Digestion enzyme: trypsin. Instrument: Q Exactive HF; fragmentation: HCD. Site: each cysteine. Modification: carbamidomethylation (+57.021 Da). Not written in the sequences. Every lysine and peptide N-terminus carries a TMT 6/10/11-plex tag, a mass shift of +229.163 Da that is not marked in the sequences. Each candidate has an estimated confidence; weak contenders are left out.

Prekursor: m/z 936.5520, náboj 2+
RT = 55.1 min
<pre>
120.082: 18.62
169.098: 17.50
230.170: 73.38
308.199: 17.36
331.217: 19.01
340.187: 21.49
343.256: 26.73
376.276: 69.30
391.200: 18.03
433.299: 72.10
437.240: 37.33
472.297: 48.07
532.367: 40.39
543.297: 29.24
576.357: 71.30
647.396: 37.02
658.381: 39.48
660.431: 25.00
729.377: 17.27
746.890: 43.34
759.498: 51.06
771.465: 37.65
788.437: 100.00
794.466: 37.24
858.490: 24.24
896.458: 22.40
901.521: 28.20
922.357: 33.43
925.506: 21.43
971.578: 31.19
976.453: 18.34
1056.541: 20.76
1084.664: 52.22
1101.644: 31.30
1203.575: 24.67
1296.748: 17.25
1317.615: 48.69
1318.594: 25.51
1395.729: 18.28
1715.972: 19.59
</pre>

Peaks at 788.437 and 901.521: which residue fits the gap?
The spacing comes out at 113.084. That corresponds to leucine or isoleucine (L/I), residue mass 113.084.

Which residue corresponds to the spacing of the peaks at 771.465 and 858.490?
Subtraction gives 87.025, which matches the residue mass of serine (S) (87.032).

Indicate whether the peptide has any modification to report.
No reportable modification.

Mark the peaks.
* 230.170 = whole tag
* 343.256 = b1
* 376.276 = y1
* 472.297 = b2
* 576.357 = y3
* 658.381 = b3
* 771.465 = b4
* 788.437 = y5
* 858.490 = b5
* 901.521 = y6
* 971.578 = b6
* 1084.664 = b7
* 1101.644 = y8
* 1296.748 = b9

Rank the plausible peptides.
LEWLSLLPDAEK [secure]

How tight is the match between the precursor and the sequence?
Error +4.5 ppm vs. calculated m/z 936.5478.

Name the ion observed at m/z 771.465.
The peak at m/z 771.465 belongs to b4, i.e. the first 4 residues (LEWL), charge 1+.

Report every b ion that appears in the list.
b1, b2, b3, b4, b5, b6, b7 and b9.

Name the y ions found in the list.
y1, y3, y5, y6 and y8.